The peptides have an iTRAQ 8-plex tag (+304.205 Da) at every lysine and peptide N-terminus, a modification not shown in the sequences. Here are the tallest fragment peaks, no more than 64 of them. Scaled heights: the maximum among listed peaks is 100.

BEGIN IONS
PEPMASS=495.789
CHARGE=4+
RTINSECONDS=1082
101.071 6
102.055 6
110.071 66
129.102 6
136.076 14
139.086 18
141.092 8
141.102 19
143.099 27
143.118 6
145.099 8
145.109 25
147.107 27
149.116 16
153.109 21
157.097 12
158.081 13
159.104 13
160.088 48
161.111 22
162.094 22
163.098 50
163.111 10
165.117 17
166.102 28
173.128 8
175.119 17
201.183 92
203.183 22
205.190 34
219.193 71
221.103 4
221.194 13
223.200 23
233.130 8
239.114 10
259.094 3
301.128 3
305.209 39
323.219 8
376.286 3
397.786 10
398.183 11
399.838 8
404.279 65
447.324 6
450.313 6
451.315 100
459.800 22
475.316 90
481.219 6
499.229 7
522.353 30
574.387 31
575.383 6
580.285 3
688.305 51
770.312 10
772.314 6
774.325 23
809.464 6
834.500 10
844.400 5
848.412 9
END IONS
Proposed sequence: VAVPYHTVEGTAK, 99%
Mods: only the fixed ones | Elemental formula: C76[13C]14H146N22[15N]2O25 | Intensity explained: 35% | Measured neutral mass: 1979.127 Da | Residues whose order the peaks leave open: P4-Y5, H6-V8, E9-T11
Peaks accounted for: 451.315 [y1]; 475.316 [b2]; 110.071 [H immonium]; 404.279 [b1]; 305.209 [whole tag]; 574.387 [b3]; 522.353 [y2]; 136.076 [Y immonium]; 398.183 [internal PYH]; 834.500 [b5]; 499.229 [internal PYHT]; 447.324 [a2]; 809.464 [y5]; 102.055 [E immonium]; 376.286 [a1]

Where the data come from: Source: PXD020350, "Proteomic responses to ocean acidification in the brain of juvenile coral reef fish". The origin of the sample is Acanthochromis polyacanthus. Experimental condition: material: whole brain; time: juvenile, 5 weeks old; extract: protein, tryptic peptides, SCX fractionated; mixed channels: control and elevated CO2 (short-term, long-term, inter-generational) for sensitive and tolerant parental phenotypes. The protease used was trypsin. Tandem mass spectra were obtained on Q Exactive HF.